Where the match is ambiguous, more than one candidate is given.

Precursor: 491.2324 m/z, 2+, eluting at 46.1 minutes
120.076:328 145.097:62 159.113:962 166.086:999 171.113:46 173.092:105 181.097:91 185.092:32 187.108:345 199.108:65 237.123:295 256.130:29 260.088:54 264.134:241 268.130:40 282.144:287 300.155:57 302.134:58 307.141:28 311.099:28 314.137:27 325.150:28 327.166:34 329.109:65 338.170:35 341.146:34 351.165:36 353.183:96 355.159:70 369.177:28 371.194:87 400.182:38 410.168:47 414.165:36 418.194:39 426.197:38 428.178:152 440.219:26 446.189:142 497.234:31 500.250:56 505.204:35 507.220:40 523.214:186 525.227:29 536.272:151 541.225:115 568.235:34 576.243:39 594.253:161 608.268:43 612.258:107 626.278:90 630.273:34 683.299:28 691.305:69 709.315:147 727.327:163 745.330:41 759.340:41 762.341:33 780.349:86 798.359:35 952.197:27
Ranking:
- SVDGSPTTAF (firm, 99%)
PTMs: none | Theoretical neutral mass: 980.4451 Da | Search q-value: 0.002 | Protein: SH3KBP1-binding protein 1 (SHKBP1, Q8TBC3) | Location: 536-545
Fragment matches:
- int. TA-CO, 145.10
- a2, 159.11
- y1, 166.09
- int. PT-CO, 171.11
- int. TA, 173.09
- int. PT-H2O, 181.10
- int. SP, 185.09
- b2, 187.11
- int. PT, 199.11
- y2, 237.12
- int. DGS, 260.09
- int. PTT-H2O, 282.14
- int. PTT, 300.16
- b3, 302.13
- y3, 338.17
- b4-H2O, 341.15
- int. PTTA, 371.19
- a5, 418.19
- b5-H2O, 428.18
- b5, 446.19
- b6-H2O, 525.23
- y5, 536.27
- b7-H2O, 626.28
- b8-H2O, 727.33
- b8, 745.33
- b9-H2O, 798.36

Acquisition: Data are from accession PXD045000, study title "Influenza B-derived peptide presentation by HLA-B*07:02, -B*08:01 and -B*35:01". Species: Homo sapiens. Experimental condition: strain: C1R.B*35:01; material: B-lymphoblastoid cells; genotype: transfected with HLA-B*35:01; treatment: uninfected; extract: HLA class I peptides immunopurified with W6/32 antibody; fraction: pool 3. The peptides were measured without protease digestion. Acquisition was done on Q Exactive.